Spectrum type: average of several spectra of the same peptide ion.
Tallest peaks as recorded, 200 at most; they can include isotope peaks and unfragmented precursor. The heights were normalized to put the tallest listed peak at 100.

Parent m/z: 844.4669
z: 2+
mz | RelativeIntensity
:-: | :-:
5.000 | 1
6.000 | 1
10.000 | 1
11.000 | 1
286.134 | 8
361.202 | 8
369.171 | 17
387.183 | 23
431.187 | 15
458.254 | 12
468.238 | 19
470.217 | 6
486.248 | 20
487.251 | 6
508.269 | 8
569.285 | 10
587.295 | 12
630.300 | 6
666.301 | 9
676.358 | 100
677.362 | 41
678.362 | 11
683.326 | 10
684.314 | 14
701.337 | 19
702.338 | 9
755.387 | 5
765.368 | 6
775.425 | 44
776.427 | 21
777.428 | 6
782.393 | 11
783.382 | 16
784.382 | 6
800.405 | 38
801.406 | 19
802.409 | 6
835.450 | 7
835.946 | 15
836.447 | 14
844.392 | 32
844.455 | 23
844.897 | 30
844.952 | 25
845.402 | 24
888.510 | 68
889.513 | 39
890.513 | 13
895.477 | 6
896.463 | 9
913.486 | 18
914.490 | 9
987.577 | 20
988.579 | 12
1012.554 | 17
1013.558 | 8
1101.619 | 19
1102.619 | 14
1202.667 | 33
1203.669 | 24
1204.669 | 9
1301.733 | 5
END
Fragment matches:
361.202	y3
508.269	y4
676.358	y6
775.425	y7
888.510	y8
987.577	y9
1101.619	y10
1202.667	y11
1301.733	y12
286.134	b3
387.183	b4
486.248	b5
587.295	b6
701.337	b7
800.405	b8
913.486	b9
1012.554	b10
369.171	b4-H2O
468.238	b5-H2O
569.285	b6-H2O
683.326	b7-H2O
684.314	b7-NH3
782.393	b8-H2O
783.382	b8-NH3
895.477	b9-H2O
896.463	b9-NH3
458.254	a5
835.450	precursor-H2O^2+
835.946	precursor-NH3^2+
844.455	precursor^2+
431.187	int. PAFD
487.251	b5 isotope
677.362	y6 isotope
678.362	y6 2nd isotope
702.338	b7 isotope
776.427	y7 isotope
777.428	y7 2nd isotope
784.382	b8-NH3 isotope
801.406	b8 isotope
802.409	b8 2nd isotope
836.447	precursor-NH3^2+ isotope
844.952	precursor^2+ isotope
889.513	y8 isotope
890.513	y8 2nd isotope
914.490	b9 isotope
988.579	y9 isotope
1013.558	b10 isotope
1102.619	y10 isotope
1203.669	y11 isotope
1204.669	y11 2nd isotope
Match: VADTVTNVIVPAFDVK
Certainty: 99%
Competing matches: n/a
Matched intensity: 89% | Residues whose order the peaks leave open: V1-D3, P11-A12, D14-K16

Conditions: Sample organism: Zea mays. Fragmented by CID.